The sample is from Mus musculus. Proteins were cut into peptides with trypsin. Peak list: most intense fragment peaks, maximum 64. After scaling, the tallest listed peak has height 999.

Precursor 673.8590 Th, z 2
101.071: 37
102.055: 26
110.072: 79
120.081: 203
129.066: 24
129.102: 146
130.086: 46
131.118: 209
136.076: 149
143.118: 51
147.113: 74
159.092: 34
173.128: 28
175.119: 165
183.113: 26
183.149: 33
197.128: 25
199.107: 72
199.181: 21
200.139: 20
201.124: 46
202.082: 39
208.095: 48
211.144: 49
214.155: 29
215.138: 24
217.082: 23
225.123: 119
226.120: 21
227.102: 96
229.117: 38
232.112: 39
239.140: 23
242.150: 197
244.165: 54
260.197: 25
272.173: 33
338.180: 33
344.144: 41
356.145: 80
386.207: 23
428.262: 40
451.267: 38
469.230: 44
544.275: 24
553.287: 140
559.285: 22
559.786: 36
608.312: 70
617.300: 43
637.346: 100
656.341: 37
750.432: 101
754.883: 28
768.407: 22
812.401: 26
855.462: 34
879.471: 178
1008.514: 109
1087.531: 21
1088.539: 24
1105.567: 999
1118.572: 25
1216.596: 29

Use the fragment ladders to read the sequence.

The precursor appears at m/z 673.8590 with charge 2+; its neutral mass is 1345.703 Da.

Start at 19.018 (water plus a proton) and follow the y series from the C-terminus:
y1 175.119: +156.101 = R
y2 338.180: +163.061 = Y
y3 451.267: +113.087 = L/I
y4 637.346: +186.079 = W
y5 750.432: +113.086 = L/I
y6 879.471: +129.039 = E
y7 1008.514: +129.043 = E
y8 1105.567: +97.053 = P
Intact peptide (MH+) less the final y ion: 241.14 = maybe L/I + Q; order not shown

Putting the steps together: <241.14>PEELWLYR. This is not a full sequence. Each L may be isoleucine.

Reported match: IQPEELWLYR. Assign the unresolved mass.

IQ accounts for the 241.14 gap (calc. 241.143).
The whole peptide comes to 1345.703 Da, against 1345.703 measured.

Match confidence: almost certain, 99%
Peak labels: [(175.12, "y1"), (338.18, "y2"), (451.27, "y3"), (637.35, "y4"), (750.43, "y5"), (879.47, "y6"), (1008.51, "y7"), (1105.57, "y8"), (553.29, "y8²⁺"), (242.15, "b2"), (1088.54, "y8-NH3"), (1216.60, "y9-NH3"), (608.31, "y9-H2O²⁺"), (225.12, "b2-NH3"), (214.16, "a2"), (199.11, "int PE-CO"), (226.12, "int QP"), (227.10, "int PE"), (356.15, "int PEE"), (469.23, "int PEEL"), (101.07, "immonium Q"), (102.06, "immonium E"), (136.08, "immonium Y"), (159.09, "immonium W")]